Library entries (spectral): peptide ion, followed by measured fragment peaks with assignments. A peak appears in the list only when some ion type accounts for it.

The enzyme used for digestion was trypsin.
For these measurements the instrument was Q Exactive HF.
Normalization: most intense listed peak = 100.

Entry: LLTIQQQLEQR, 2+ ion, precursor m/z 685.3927
ion at 101.071, 13 <Q immonium>
ion at 158.092, 4 <y1-NH3>
ion at 175.119, 16 <y1>
ion at 187.144, 38 <internal LT-CO>
ion at 197.128, 8 <internal LT-H2O>
ion at 199.180, 52 <a2>
ion at 215.139, 22 <internal LT>
ion at 227.175, 49 <b2>
ion at 242.149, 5 <internal IQ>
ion at 257.124, 5 <internal QQ>
ion at 286.150, 4 <y2-NH3>
ion at 303.177, 33 <y2>
ion at 310.212, 42 <b3-H2O>
ion at 325.186, 3 <internal TIQ-H2O>
ion at 328.222, 25 <b3>
ion at 343.198, 3 <internal TIQ>
ion at 423.296, 4 <b4-H2O>
ion at 432.220, 19 <y3>
ion at 456.237, 10 <y7-H2O^2+>
ion at 545.304, 22 <y4>
ion at 655.349, 3 <y5-H2O>
ion at 656.337, 4 <y5-NH3>
ion at 673.361, 27 <y5>
ion at 783.403, 4 <y6-H2O>
ion at 784.396, 16 <y6-NH3>
ion at 801.418, 47 <y6>
ion at 911.465, 10 <y7-H2O>
ion at 912.448, 28 <y7-NH3>
ion at 929.480, 100 <y7>
ion at 1042.557, 35 <y8>
ion at 1126.584, 3 <y9-NH3>
ion at 1143.611, 66 <y9>
P(correct): 99%

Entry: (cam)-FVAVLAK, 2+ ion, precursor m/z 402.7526
ion at 120.081, 53 <F immonium>
ion at 129.102, 14 <y1-H2O>
ion at 130.086, 9 <y1-NH3>
ion at 143.118, 12 <internal VA-CO>
ion at 147.113, 15 <y1>
ion at 157.134, 1 <internal LA-CO>
ion at 171.113, 13 <internal VA>
ion at 177.102, 100 <a1>
ion at 185.128, 3 <internal LA>
ion at 185.165, 1 <internal VL-CO>
ion at 200.139, 3 <y2-H2O>
ion at 201.123, 2 <y2-NH3>
ion at 213.160, 2 <internal VL>
ion at 218.150, 20 <y2>
ion at 270.181, 7 <internal VAV>
ion at 276.170, 34 <a2>
ion at 284.197, 15 <internal AVL>
ion at 304.164, 4 <b2>
ion at 331.234, 18 <y3>
ion at 355.233, 6 <internal AVLA>
ion at 375.201, 8 <b3>
ion at 383.266, 2 <internal VAVL>
ion at 430.303, 5 <y4>
ion at 474.269, 1 <b4>
ion at 501.339, 33 <y5>
ion at 600.416, 10 <y6>
P(correct): 90%

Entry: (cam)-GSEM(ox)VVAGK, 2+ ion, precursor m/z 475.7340
ion at 101.071, 4 <internal AG-CO>
ion at 102.055, 24 <E immonium>
ion at 129.066, 28 <internal AG>
ion at 129.102, 47 <y1-H2O>
ion at 130.087, 20 <y1-NH3>
ion at 147.113, 29 <y1>
ion at 174.087, 12 <a2>
ion at 184.071, 19 <b2-H2O>
ion at 186.124, 18 <y2-H2O>
ion at 187.108, 10 <y2-NH3>
ion at 189.087, 12 <internal SE-CO>
ion at 202.082, 24 <b2>
ion at 204.134, 79 <y2>
ion at 217.082, 4 <internal SE>
ion at 219.116, 10 <internal M(ox)V-CO>
ion at 247.111, 8 <internal M(ox)V>
ion at 259.074, 15 <internal EM(ox)-H2O>
ion at 275.171, 100 <y3>
ion at 277.084, 13 <internal EM(ox)>
ion at 313.113, 8 <b3-H2O>
ion at 331.124, 8 <b3>
ion at 346.179, 9 <internal M(ox)VV>
ion at 358.143, 15 <internal EM(ox)V-H2O>
ion at 364.117, 4 <internal SEM(ox)>
ion at 374.240, 51 <y4>
ion at 376.152, 5 <internal EM(ox)V>
ion at 460.149, 11 <b4-H2O>
ion at 473.310, 38 <y5>
ion at 478.159, 18 <b4>
ion at 556.345, 26 <y6-CH4SO>
ion at 559.212, 4 <b5-H2O>
ion at 620.345, 43 <y6>
ion at 685.388, 29 <y7-CH4SO>
ion at 731.376, 8 <y7-H2O>
ion at 749.388, 24 <y7>
ion at 772.418, 4 <y8-CH4SO>
ion at 836.410, 9 <y8>
P(correct): 85%

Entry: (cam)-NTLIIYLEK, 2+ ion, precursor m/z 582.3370
ion at 102.055, 7 <E immonium>
ion at 129.102, 40 <y1-H2O>
ion at 130.087, 25 <y1-NH3>
ion at 136.076, 31 <Y immonium>
ion at 144.077, 37 <a1>
ion at 147.113, 44 <y1>
ion at 172.071, 13 <b1>
ion at 187.144, 13 <internal TL-CO>
ion at 199.181, 23 <internal LI-CO>
ion at 215.139, 19 <internal TL>
ion at 225.124, 13 <internal LE-H2O>
ion at 227.175, 49 <internal LI>
ion at 243.134, 14 <internal LE>
ion at 245.124, 36 <a2>
ion at 249.160, 35 <internal IY-CO>
ion at 255.109, 88 <b2-H2O>
ion at 256.092, 20 <b2-NH3>
ion at 258.145, 40 <y2-H2O>
ion at 273.119, 46 <b2>
ion at 276.155, 52 <y2>
ion at 277.155, 58 <internal IY>
ion at 340.260, 31 <internal LII>
ion at 368.193, 19 <b3-H2O>
ion at 386.201, 7 <b3>
ion at 389.239, 58 <y3>
ion at 390.239, 68 <internal IIY>
ion at 406.195, 16 <internal YLE>
ion at 503.325, 29 <internal LIIY>
ion at 519.282, 13 <internal IYLE>
ion at 552.302, 100 <y4>
ion at 665.386, 98 <y5>
ion at 778.469, 95 <y6>
ion at 891.555, 73 <y7>
P(correct): 85%